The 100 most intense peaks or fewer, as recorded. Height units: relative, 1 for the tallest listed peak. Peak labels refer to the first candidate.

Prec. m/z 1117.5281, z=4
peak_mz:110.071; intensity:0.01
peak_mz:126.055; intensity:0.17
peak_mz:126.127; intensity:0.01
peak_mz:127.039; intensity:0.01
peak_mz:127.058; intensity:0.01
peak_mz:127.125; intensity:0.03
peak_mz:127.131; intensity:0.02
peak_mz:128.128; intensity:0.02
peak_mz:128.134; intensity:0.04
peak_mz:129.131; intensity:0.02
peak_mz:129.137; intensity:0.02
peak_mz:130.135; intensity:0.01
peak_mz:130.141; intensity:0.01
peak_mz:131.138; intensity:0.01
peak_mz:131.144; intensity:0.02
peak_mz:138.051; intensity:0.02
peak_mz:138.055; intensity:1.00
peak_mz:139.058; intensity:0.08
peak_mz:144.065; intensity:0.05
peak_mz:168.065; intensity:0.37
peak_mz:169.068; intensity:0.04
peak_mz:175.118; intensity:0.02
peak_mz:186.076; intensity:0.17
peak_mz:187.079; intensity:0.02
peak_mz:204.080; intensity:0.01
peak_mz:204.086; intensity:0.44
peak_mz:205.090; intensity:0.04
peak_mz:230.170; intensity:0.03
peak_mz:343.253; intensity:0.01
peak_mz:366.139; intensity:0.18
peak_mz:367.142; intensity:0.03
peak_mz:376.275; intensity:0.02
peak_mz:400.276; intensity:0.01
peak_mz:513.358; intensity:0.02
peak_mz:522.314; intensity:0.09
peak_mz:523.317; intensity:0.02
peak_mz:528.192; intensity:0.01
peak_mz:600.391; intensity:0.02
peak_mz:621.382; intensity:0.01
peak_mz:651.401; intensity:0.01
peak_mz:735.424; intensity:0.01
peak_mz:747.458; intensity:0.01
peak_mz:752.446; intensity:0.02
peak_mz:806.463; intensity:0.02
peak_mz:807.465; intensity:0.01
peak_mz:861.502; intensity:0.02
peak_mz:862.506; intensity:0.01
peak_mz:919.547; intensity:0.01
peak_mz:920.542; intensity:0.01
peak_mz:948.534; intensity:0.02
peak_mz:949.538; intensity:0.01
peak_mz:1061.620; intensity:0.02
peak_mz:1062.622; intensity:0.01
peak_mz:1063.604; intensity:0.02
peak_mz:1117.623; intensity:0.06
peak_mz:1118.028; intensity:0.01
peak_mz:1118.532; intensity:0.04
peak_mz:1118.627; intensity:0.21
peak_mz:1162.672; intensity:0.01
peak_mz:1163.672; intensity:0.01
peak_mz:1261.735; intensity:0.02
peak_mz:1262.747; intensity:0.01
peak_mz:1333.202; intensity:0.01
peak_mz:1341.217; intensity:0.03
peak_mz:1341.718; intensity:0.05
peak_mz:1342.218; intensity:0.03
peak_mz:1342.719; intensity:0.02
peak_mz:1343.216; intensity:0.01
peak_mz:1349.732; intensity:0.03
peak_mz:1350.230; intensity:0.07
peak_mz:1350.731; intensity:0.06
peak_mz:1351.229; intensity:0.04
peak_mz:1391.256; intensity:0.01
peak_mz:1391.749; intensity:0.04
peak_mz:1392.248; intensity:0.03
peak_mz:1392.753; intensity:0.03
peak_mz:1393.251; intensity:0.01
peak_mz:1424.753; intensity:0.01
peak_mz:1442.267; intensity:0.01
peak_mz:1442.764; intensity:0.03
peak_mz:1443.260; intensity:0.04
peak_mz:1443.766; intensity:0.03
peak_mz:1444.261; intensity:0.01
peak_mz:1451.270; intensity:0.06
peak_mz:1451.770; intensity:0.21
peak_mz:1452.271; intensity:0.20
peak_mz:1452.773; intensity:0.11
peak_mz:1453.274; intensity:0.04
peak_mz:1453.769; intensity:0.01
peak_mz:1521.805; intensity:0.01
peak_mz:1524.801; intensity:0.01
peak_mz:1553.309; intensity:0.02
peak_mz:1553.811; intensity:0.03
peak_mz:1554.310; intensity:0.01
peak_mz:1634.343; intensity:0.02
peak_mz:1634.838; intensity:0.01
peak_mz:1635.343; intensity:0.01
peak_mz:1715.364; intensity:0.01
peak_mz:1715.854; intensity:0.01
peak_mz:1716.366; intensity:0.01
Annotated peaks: 126.127: reporter ion | 127.125: reporter ion | 127.131: reporter ion | 128.128: reporter ion | 128.134: reporter ion | 129.131: reporter ion | 129.137: reporter ion | 130.135: reporter ion | 130.141: reporter ion | 131.138: reporter ion | 131.144: reporter ion | 138.055: HexNAc fragment | 139.058: HexNAc fragment M+1 | 144.065: HexNAc fragment | 168.065: HexNAc-2H2O | 169.068: HexNAc-2H2O M+1 | 175.118: y1 | 186.076: HexNAc-H2O | 187.079: HexNAc-H2O M+1 | 204.086: HexNAc | 205.090: HexNAc M+1 | 230.170: tag ion | 343.253: b1 | 366.139: HexHexNAc | 367.142: HexHexNAc M+1 | 513.358: b3 | 522.314: y4 | 523.317: y4 M+1 | 600.391: b4 | 621.382: y5 | 735.424: y6 | 747.458: b5 | 806.463: y7 | 807.465: y7 M+1 | 861.502: b6 | 862.506: b6 M+1 | 919.547: y8 | 920.542: a7 | 948.534: b7 | 949.538: b7 M+1 | 1061.620: b8 | 1062.622: b8 M+1 | 1063.604: y10 | 1162.672: b9 | 1163.672: b9 M+1 | 1261.735: b10 | 1262.747: b10 M+1 | 1349.732: Y0²⁺ | 1350.230: Y0²⁺ M+1 | 1350.731: Y0²⁺ M+2 | 1351.229: Y0²⁺ M+3 | 1451.270: Y1²⁺ | 1451.770: Y1²⁺ M+1 | 1452.271: Y1²⁺ M+2 | 1452.773: Y1²⁺ M+3
Match: [TMT6plex]-LGLSFNSITVMENGSLANVPHLR, glycosylated (about 1769 Da of glycan, composition uncertain), 90%
Observed mass: 4466.083 Da

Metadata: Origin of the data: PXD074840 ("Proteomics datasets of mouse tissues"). The sample is from Mus musculus. Experimental condition: strain: C57BL/6N; sex: male and female mixed in TMT set. The proteins were cleaved with trypsin. For these measurements the instrument was Orbitrap Exploris 240 and fragmentation was done by HCD.